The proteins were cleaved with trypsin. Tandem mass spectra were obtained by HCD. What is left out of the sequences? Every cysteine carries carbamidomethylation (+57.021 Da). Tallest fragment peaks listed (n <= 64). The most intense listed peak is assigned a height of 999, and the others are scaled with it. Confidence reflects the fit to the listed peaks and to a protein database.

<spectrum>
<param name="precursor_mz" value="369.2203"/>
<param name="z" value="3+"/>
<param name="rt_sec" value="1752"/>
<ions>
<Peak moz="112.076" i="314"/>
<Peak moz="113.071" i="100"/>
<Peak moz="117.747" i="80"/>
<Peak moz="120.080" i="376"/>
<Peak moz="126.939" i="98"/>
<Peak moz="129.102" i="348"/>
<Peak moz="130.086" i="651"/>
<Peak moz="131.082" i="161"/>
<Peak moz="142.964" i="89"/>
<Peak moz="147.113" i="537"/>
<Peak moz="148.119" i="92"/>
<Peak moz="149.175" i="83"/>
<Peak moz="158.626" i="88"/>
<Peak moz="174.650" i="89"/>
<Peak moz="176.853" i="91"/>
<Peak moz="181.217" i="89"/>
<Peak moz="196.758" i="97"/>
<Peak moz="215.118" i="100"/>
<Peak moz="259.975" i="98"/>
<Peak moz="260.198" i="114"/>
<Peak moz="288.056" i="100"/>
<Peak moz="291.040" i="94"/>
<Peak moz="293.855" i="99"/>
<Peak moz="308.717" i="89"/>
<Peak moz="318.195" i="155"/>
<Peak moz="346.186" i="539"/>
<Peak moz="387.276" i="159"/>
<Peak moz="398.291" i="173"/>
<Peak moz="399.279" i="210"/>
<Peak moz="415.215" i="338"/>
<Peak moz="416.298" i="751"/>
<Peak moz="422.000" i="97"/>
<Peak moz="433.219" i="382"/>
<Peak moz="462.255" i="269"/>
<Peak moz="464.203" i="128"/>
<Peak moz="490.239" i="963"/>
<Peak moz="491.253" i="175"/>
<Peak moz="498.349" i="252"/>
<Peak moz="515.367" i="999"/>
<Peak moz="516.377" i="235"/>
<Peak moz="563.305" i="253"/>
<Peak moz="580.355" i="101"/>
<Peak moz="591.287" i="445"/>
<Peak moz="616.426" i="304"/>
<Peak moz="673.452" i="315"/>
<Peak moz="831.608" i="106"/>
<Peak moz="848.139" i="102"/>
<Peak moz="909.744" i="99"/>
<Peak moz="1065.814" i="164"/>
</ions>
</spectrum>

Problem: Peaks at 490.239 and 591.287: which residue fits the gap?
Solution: The gap equals 101.048 and corresponds to threonine (T), which has a residue mass of 101.048.

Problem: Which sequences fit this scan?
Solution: (ac)-RFSGTVRLK
Est. probability: 99%

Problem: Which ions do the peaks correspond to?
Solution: immonium F (120.080) | y1-18 (129.102) | y1-17 (130.086) | y1 (147.113) | y2 (260.198) | a2 (318.195) | b2 (346.186) | b3-18 (415.215) | y3 (416.298) | b3 (433.219) | b4 (490.239) | y4 (515.367) | b5 (591.287)